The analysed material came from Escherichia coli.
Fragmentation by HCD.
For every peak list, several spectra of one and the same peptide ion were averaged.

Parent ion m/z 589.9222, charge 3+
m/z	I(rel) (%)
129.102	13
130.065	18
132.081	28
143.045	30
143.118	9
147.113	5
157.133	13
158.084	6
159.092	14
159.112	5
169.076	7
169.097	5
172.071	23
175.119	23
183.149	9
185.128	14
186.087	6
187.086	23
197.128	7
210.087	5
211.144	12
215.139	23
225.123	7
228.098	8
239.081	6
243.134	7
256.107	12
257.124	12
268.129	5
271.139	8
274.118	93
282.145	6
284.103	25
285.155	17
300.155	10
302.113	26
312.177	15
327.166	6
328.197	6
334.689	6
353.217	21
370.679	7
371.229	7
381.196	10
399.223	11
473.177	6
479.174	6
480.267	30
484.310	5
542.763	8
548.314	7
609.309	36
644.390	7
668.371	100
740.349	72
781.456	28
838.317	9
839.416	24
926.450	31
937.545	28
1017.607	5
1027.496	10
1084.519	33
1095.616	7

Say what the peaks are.
175.119 [y1 +R], 312.177 [y2 +H], 479.174 [y3 +S[Phospho]], 302.113 [b2 +DW], 473.177 [b4 +NG], 381.196 [y3-H3PO4], 480.267 [y4-H3PO4], 609.309 [y5-H3PO4], 740.349 [y6-H3PO4], 370.679 [y6-H3PO4^2], 839.416 [y7-H3PO4], 926.450 [y8-H3PO4], 1027.496 [y9-H3PO4], 1084.519 [y10-H3PO4], 542.763 [y10-H3PO4^2], 284.103 [b2-H2O], 274.118 [a2], 172.071 [internal NG], 285.155 [internal NGL], 159.092 [W immonium]

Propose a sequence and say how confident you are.
DWNGLGTSVMEVS[Phospho]HR
Estimated probability: 99%
Other possibilities: n/a

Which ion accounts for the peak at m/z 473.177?
The ion observed at m/z 473.177 is b4. It represents the first 4 residues (DWNG), charge 1+.

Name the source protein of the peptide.
Phosphoserine aminotransferase (serC, P23721), residues 28 to 42.